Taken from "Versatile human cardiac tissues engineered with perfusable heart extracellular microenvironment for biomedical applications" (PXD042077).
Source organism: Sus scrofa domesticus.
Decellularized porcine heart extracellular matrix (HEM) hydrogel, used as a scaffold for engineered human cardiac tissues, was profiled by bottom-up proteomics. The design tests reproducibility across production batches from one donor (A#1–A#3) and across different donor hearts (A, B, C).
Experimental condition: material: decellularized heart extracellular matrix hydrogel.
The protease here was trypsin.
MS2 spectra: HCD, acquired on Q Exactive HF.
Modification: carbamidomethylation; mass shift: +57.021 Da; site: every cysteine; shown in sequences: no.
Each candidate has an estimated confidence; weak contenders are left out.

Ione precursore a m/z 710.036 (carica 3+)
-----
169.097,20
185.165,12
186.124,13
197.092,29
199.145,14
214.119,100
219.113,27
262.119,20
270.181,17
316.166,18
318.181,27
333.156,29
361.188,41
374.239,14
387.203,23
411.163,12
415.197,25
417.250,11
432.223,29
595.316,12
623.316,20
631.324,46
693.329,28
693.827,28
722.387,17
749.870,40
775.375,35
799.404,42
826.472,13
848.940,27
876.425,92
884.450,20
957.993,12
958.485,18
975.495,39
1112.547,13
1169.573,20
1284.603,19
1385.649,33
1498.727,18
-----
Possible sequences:
* VNFAVVITDGHVTGSPCGGIK (99%)
Molecular formula: C93H150N26O29S
Theoretical neutral mass: 2127.0783 Da
Intensity explained: 87%
Bond coverage: 14 of 20
Precursor neutral mass: 2127.086 Da
Residues whose order the peaks leave open: V1-N2, G14-S15, P16-C17, G18-K21
Fragment assignments:
y4: 374.239
y6 +PC: 631.324
y6²⁺: 316.166
y8 +GS: 775.375
y9 +T: 876.425
y10 +V: 975.495
y11 +H: 1112.547
y12 +G: 1169.573
y13 +D: 1284.603
y14 +T: 1385.649
y14²⁺: 693.329
y15 +I: 1498.727
y15²⁺: 749.870
y16²⁺ +V: 799.404
y17²⁺ +V: 848.940
y18²⁺ +A: 884.450
y19²⁺ +F: 957.993
b2 +VN: 214.119
b3 +F: 361.188
b4 +A: 432.223
b2-NH3: 197.092
b4-NH3: 415.197
a2: 186.124
VV internal: 199.145
FA internal: 219.113
NF internal: 262.119
AVV internal: 270.181
FAV internal: 318.181
NFA internal: 333.156
TDGH internal: 411.163
FAVV internal: 417.250
y14²⁺ 13C: 693.827